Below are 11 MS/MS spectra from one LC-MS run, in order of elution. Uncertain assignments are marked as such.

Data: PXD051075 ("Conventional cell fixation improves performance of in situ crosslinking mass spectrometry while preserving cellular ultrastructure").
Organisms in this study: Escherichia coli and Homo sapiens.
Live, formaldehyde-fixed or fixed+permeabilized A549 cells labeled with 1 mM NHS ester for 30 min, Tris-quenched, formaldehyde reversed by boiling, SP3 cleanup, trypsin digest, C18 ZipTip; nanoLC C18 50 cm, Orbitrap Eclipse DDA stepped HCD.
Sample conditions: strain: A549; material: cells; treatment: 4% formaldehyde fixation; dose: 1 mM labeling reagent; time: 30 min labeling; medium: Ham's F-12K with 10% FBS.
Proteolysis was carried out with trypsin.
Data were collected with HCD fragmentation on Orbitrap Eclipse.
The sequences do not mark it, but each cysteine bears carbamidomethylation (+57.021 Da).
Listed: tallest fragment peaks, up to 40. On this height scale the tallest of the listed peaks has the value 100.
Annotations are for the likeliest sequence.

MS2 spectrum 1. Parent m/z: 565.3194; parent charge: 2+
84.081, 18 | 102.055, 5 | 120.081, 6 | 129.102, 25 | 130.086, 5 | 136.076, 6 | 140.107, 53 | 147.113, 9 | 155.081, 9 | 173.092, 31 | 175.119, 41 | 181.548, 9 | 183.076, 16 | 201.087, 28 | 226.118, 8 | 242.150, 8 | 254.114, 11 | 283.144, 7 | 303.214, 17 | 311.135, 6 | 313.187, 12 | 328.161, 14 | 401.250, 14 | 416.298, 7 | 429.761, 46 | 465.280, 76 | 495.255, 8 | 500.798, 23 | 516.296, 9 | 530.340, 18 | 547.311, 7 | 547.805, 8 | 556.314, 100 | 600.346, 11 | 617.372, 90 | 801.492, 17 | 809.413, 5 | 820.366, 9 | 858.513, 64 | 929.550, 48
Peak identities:
  84.081 immonium K-NH3
  102.055 a1
  173.092 a2
  175.119 y1
  183.076 b2-H2O
  201.087 b2
  242.150 internal GK[+56.0262]
  254.114 b3-H2O
  303.214 y2
  311.135 b4-H2O
  313.187 internal AGK[+56.0262]
  401.250 y6²⁺
  416.298 y3
  429.761 y7²⁺
  465.280 y8²⁺
  495.255 b5-H2O
  500.798 y9²⁺
  530.340 y4
  556.314 prec-H2O²⁺
  600.346 y5-NH3
  617.372 y5
  801.492 y6
  809.413 b8-H2O
  858.513 y7
  929.550 y8
Call: EAAGK[+56.0262]SNLKR - 0.90
Elemental formula: C47H84N16O16
Protein: Aldehyde dehydrogenase 1A1 (ALDH1A1, P00352)
Organism: Homo sapiens

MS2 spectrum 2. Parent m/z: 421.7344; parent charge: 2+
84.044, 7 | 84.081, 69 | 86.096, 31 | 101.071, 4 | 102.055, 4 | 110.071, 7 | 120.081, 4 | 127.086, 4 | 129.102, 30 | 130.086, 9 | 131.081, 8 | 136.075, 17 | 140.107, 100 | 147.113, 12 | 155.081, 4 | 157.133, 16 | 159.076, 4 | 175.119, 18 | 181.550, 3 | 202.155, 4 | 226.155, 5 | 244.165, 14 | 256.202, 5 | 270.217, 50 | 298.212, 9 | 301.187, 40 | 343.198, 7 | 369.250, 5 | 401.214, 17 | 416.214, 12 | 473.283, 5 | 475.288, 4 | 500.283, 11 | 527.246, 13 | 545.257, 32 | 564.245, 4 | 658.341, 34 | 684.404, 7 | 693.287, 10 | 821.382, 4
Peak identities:
  84.044 immonium E-H2O
  84.081 immonium K-NH3
  86.096 immonium L/I
  102.055 immonium E
  127.086 internal GP-CO
  129.102 y1-H2O
  130.086 y1-NH3
  147.113 y1
  155.081 internal GP
  157.133 a1
  226.155 y2-H2O
  244.165 y2
  270.217 a2
  298.212 b2
  301.187 y3
  416.214 y4
  527.246 y5-H2O
  545.257 y5
  658.341 y6
Call: K[+56.0262]LEDGPK - 0.90
Elemental formula: C37H63N9O13

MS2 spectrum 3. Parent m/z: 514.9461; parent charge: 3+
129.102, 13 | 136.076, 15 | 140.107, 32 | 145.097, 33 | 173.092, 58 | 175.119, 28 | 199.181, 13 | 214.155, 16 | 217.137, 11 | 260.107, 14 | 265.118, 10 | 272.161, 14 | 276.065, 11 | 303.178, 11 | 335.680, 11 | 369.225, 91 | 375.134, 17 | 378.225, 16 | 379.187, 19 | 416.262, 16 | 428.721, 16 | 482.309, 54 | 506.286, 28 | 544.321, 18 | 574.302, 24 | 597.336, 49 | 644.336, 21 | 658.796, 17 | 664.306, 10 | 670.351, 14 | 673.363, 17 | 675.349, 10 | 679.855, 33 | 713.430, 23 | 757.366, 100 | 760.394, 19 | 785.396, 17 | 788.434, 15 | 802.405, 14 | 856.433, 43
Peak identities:
  175.119 y1
  303.178 y2
  335.680 b5²⁺
  416.262 y3
  544.321 y4
  644.336 y10²⁺
  670.351 b5
  673.363 y5
  679.855 y11²⁺
  760.394 y6
Call: K[+56.0262]AERELSEQIQR - 0.60; [+56.0262]-KAERELSEQIQR - 0.30
The peaks do not settle the modification site.
Protein: Ezrin (EZR, P15311)
Organism: Homo sapiens

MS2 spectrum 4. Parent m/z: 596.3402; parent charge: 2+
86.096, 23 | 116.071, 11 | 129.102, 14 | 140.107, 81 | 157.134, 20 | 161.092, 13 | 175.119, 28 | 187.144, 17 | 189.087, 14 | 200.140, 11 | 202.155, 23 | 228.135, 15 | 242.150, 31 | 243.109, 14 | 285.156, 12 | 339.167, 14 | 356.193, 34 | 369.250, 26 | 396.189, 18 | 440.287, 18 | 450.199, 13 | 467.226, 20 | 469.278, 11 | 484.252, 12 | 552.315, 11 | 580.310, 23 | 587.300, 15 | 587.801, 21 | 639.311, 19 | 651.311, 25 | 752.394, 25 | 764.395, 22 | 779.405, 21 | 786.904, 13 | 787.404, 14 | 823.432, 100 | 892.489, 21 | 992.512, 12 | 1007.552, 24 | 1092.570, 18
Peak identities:
  86.096 immonium L/I
  157.134 a1
  175.119 y1
  369.250 b2
  440.287 b3
  639.311 y5
  752.394 y6
  823.432 y7
  1007.552 y8
Call: K[+56.0262]K[+56.0262]ALTSFER - 0.85; anything else - 0.15
Elemental formula: C54H90N14O16
Protein: Trifunctional enzyme subunit alpha, mitochondrial (HADHA, P40939)
Organism: Homo sapiens

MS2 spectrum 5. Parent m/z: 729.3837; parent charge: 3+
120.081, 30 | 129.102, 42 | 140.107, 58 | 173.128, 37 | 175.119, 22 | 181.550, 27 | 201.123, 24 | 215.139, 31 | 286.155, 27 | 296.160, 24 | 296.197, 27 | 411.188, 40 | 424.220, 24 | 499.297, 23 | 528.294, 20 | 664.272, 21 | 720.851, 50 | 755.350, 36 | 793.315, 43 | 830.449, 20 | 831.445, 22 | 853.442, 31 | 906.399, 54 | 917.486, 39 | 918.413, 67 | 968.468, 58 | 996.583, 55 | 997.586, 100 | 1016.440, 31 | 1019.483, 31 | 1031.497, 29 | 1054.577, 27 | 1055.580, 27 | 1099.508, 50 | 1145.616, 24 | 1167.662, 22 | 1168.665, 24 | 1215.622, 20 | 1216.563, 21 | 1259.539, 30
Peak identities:
  129.102 y1-H2O
  664.272 y5
  793.315 y6
  906.399 y7
  1019.483 y8
  1054.577 b8
  1055.580 b8 M+1
  1167.662 b9
  1168.665 b9 M+1
Call: LKK[+56.0262]LEEEQIILEDQNCK - 0.20; LK[+56.0262]KLEEEQIILEDQNCK - 0.15; anything else - 0.65
The peaks do not settle the modification site.

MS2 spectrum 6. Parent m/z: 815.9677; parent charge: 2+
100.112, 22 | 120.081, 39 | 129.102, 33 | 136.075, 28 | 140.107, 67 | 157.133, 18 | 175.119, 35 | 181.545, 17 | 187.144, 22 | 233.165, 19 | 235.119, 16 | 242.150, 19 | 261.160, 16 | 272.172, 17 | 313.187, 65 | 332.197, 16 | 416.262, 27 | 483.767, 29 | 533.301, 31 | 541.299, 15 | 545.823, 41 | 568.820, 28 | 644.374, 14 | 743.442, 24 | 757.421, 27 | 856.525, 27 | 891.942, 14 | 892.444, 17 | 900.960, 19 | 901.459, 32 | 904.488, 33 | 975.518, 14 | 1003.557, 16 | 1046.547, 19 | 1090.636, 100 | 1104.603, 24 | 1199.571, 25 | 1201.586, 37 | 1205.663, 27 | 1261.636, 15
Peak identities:
  175.119 y1
  313.187 b3
  416.262 y3
  541.299 b5
  545.823 y9²⁺
  644.374 y5
  743.442 y6
  856.525 y7
  1090.636 y9
  1205.663 y10
Call: AGK[+56.0262]LDPHLVLDQLR - 0.90
Elemental formula: C73H123N21O21

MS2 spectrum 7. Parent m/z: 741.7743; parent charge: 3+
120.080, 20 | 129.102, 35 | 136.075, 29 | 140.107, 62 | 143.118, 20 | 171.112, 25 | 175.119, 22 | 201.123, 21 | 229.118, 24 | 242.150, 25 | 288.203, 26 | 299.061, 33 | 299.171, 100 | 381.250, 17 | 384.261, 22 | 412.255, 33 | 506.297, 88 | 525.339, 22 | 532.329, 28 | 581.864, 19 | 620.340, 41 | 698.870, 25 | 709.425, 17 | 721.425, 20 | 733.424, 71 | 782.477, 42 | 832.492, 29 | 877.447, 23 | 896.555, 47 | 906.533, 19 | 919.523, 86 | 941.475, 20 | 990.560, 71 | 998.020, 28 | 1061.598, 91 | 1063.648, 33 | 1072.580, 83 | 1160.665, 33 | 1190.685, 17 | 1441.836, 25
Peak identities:
  129.102 y1-H2O
  136.075 immonium Y
  143.118 a2
  171.112 b2
  242.150 internal QI
  299.171 b3
  381.250 internal PK[+56.0262]V
  384.261 a4
  412.255 b4
  506.297 y4
  525.339 b5
  532.329 b9²⁺
  581.864 b10²⁺
  620.340 y5
  721.425 y13²⁺
  733.424 y6
  782.477 b7
  832.492 y7
  906.533 y16²⁺
  919.523 y8
  990.560 y9
  1061.598 y10
  1063.648 b9
  1160.665 y11
  1441.836 y13
Call: VAQILKEPK[+56.0262]VAASVLNPYVK - 0.90
Elemental formula: C104H175N25O28
Protein: ATP synthase peripheral stalk subunit OSCP, mitochondrial (ATP5PO, P48047)
Organism: Homo sapiens

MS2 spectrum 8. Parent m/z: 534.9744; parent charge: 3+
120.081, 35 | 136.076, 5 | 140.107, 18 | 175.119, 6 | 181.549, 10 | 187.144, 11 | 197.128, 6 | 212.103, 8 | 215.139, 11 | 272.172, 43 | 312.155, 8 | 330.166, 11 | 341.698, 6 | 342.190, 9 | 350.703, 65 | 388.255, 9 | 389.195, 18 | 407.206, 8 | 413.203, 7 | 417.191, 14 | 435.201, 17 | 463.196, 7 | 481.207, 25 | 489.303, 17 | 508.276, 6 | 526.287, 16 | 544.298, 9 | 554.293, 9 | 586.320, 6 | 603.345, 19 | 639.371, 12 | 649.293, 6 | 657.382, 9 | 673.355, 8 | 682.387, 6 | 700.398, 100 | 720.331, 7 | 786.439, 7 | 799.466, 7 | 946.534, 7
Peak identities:
  120.081 immonium F
  187.144 a2
  197.128 b2-H2O
  212.103 internal PN
  215.139 b2
  312.155 internal TLD-H2O
  330.166 internal TLD
  341.698 y6-H2O²⁺
  342.190 y6-NH3²⁺
  350.703 y6²⁺
  388.255 y3
  489.303 y4
  526.287 b5-H2O
  544.298 b5
  554.293 internal PNTGK[+56.0262]
  586.320 y5-NH3
  603.345 y5
  639.371 b6-H2O
  657.382 b6
  682.387 y6-H2O
  700.398 y6
  786.439 b7-H2O
  799.466 y7
  946.534 y8
Call: LTLDTIFVPNTGK[+56.0262]K - 0.85; anything else - 0.15
Elemental formula: C74H123N17O22
Protein: Non-selective voltage-gated ion channel VDAC3 (VDAC3, Q9Y277)
Organism: Homo sapiens

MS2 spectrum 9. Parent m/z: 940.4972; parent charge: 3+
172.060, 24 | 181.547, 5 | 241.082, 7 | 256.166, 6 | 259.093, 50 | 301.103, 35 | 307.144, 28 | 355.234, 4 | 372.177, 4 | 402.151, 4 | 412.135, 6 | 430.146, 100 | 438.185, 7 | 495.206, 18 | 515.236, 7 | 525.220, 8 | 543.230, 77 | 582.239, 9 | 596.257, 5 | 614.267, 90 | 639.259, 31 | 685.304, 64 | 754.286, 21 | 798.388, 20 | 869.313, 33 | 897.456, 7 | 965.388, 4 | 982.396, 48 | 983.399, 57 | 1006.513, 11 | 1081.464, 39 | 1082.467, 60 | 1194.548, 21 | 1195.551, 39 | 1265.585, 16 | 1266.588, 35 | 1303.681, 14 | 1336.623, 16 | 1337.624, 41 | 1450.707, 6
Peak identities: none
Call: no reliable match

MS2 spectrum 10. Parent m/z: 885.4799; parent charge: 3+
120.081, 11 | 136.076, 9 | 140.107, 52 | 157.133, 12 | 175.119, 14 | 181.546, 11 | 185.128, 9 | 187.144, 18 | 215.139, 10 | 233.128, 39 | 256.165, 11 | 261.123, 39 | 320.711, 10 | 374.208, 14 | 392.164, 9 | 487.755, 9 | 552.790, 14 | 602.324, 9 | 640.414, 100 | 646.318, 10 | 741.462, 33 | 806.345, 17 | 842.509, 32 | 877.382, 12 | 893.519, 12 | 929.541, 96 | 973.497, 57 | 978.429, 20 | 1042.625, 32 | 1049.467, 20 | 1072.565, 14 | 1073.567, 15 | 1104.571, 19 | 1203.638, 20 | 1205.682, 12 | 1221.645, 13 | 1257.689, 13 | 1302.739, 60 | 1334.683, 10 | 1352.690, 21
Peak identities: none
Call: no peptide assigned

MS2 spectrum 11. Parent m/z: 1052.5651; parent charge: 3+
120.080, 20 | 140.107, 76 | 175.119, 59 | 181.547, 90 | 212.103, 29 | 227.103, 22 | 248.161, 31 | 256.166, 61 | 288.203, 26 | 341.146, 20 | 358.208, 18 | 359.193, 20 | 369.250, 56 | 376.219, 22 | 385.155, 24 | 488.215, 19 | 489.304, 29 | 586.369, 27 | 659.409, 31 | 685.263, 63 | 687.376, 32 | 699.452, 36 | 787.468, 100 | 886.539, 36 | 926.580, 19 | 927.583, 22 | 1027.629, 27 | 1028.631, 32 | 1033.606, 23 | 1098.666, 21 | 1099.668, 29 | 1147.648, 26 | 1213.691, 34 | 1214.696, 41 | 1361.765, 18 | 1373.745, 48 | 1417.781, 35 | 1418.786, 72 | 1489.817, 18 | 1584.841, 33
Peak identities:
  120.080 immonium F
  212.103 internal PN
  227.103 internal PE
  248.161 y2
  256.166 b2
  341.146 internal NPE
  358.208 y3-H2O
  359.193 y3-NH3
  369.250 b3
  376.219 y3
  488.215 internal PENF
  489.304 y4
  659.409 y6
  687.376 y13²⁺
  787.468 y8
  886.539 y9
  1033.606 y10
  1147.648 y11
  1373.745 y13
  1584.841 y15
Call: AK[+56.0262]LLGFGSALLDNVDPNPENFVGAGIIQTK with an M+1 precursor - 0.40; anything else - 0.60